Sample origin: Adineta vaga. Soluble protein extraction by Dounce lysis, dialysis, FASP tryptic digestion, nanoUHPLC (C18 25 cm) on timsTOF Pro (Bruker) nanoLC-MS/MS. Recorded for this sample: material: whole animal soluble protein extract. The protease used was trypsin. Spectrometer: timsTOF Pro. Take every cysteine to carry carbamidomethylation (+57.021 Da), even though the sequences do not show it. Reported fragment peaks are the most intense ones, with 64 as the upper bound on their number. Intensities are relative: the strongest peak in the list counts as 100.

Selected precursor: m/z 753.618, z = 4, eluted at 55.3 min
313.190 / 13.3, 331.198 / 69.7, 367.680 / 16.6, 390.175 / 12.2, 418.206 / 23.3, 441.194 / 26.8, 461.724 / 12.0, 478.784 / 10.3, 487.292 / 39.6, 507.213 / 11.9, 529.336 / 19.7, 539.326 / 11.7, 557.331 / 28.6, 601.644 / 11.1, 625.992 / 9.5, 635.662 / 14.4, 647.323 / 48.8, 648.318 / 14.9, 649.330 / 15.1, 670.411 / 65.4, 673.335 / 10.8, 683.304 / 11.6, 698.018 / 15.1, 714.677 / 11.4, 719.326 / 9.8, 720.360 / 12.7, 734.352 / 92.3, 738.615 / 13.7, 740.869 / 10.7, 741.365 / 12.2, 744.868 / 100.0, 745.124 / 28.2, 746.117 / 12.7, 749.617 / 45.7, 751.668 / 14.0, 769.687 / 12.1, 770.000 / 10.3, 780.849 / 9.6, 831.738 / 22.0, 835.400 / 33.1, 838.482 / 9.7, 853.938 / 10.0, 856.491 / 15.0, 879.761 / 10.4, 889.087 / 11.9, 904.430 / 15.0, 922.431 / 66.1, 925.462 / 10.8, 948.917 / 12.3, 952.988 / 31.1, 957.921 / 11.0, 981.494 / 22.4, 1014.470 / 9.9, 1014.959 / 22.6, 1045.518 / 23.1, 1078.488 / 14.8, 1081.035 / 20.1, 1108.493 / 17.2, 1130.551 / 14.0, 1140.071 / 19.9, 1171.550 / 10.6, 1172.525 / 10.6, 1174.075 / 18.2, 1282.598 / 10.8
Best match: DKSIIIWQLNNQHDPTGESTSCGVPSK
Probability correct: 99%
Modified residues: only the fixed ones
Formula: C128H203N37O45S
Theoretical neutral mass: 3010.4454 Da
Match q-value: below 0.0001
Observed mass: 3010.443 Da
Residues whose order the peaks leave open: D1-I5, N10-P15, G17-E18, G23-V24, P25-K27
Explained peaks: 313.190: y3-H2O, 331.198: y3, 367.680: y7++, 418.206: y8++, 461.724: y9++, 487.292: y5, 529.336: a5, 539.326: b5-H2O, 557.331: b5, 601.644: b15+++, 647.323: y6, 670.411: b6, 719.326: y20+++, 734.352: y7, 835.400: y8, 838.482: b7-H2O, 856.491: b7, 904.430: y9-H2O, 922.431: y9, 948.917: y18-H2O++, 957.921: y18++, 1014.470: y19++, 1045.518: b18++, 1078.488: y20++, 1108.493: y11, 1130.551: b20-H2O++, 1171.550: y21++, 1174.075: b21-H2O++, 1282.598: b23-H2O++